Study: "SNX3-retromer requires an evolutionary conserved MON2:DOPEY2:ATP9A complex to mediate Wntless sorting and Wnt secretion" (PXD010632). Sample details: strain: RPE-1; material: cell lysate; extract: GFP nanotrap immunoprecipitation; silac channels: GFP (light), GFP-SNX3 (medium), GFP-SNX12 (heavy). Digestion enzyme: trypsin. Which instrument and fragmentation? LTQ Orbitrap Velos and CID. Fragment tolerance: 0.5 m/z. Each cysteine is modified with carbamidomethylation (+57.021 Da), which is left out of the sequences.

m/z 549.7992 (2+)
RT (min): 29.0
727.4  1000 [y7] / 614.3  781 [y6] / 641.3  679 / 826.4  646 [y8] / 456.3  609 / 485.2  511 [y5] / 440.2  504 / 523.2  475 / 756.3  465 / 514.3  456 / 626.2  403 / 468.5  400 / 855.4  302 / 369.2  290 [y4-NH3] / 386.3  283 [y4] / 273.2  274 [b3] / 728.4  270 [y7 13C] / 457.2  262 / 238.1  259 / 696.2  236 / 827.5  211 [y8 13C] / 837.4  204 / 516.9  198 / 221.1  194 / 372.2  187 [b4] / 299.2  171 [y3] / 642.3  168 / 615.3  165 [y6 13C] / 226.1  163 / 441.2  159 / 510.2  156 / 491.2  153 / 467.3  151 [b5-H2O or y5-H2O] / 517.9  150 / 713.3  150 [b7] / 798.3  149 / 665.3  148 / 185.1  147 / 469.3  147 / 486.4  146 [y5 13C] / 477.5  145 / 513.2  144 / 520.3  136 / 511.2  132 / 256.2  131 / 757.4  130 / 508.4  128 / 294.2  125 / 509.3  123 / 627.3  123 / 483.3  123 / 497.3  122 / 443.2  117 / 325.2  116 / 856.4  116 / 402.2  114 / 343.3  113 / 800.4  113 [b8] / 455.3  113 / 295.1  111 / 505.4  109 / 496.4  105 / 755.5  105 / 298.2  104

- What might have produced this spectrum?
  SGQVLEVSGSK[Label:13C(6)15N(2)] [0.99]

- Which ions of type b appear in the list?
  b3, b4, b7 and b8.

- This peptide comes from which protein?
  V-type proton ATPase subunit B, brain isoform (ATP6V1B2, P21281), residues 83 to 93.

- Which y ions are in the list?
  y3, y4, y5, y6, y7 and y8.

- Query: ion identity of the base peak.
  m/z 727.4, ion y7, the last 7 residues (LEVSGSK), charge 1+.